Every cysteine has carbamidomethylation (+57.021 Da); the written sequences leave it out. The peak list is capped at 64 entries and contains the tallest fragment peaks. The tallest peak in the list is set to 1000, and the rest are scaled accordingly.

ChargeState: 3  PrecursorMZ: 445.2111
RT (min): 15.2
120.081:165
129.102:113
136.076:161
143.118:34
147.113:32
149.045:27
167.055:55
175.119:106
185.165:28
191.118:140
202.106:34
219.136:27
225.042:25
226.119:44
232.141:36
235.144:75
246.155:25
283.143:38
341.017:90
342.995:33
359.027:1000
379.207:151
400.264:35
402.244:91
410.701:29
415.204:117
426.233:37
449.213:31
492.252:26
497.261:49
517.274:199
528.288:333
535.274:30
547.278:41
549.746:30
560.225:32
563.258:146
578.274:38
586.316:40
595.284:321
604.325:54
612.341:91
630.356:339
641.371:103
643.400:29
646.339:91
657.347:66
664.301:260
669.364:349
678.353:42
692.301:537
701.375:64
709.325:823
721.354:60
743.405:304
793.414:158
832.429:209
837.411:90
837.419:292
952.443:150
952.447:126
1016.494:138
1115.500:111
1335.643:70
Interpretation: AFYDKNSEGFR - 99%
Calculated monoisotopic mass: 1332.6099 Da
Matched intensity: 35%
Bonds covered: 7 of 10
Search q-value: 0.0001
From protein: Uncharacterized protein (CHLRE_16g670973v5, A8JBE2)
Residues: 197-207
Organism: Chlamydomonas reinhardtii
Order not shown by the fragments: A1-F2, S7-E8, G9-F10
Fragment matches: imm F (120.081); imm Y (136.076); y1 (175.119); a2 (191.118); y3 (379.207); y7-NH3(2+) (410.701); y9-NH3(2+) (549.746); y5 (595.284); y6-NH3 (692.301); y6 (709.325); y7 (837.419); y8 (952.447); y9 (1115.500)

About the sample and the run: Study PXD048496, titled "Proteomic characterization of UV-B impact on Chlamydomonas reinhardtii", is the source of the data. Organism: Chlamydomonas reinhardtii. Sample details: material: cells, membrane-enriched pellet; treatment: control (UV-B blocked); time: 16 h; medium: High Salt Medium. The sample was digested using trypsin. Mass spectrometer: Q Exactive HF.